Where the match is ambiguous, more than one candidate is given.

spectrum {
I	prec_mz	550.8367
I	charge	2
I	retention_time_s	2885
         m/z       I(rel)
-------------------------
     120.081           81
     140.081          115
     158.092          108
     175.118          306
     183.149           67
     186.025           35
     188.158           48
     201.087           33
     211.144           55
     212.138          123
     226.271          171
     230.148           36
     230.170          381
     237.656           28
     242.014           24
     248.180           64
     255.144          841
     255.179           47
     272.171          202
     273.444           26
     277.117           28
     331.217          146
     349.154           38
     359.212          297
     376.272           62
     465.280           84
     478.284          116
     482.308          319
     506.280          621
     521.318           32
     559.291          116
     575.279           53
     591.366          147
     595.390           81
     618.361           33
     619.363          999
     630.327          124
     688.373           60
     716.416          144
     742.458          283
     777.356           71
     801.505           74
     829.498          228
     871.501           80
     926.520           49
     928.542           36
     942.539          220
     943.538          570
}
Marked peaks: imm(F) (120.081), y1-NH3 (158.092), y1 (175.118), internal IP-CO (183.149), internal IP (211.144), whole tag (230.170), y2-NH3 (255.144), y2 (272.171), a1 (331.217), b1 (359.212), y4-NH3 (465.280), a2 (478.284), y4 (482.308), b2 (506.280), a3 (591.366), y5 (595.390), b3 (619.363), b4 (716.416), y6 (742.458), a5 (801.505), b5 (829.498)
Candidate: [TMT6plex]-EFIPLPR
Confidence: 99%
Could also be: -
Mods: a TMT 6/10/11-plex tag on the N-terminus; Chemical formula: C50[13C]4H86N11[15N]O12; Error: -0.4 ppm; From protein: Nucleolar pre-ribosomal-associated protein 1 (URB1, O60287); Species: Homo sapiens; Measured neutral mass: 1099.659 Da; Residues the ladder does not order: none

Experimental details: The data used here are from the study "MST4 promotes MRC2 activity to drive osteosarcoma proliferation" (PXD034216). This sample is of Homo sapiens origin. Conditions of this sample: strain: SaOS-2; material: osteosarcoma cells; tmt mix: MST4 overexpression and empty vector control, three replicates each. The digesting enzyme was trypsin. Measured on Orbitrap Fusion (HCD).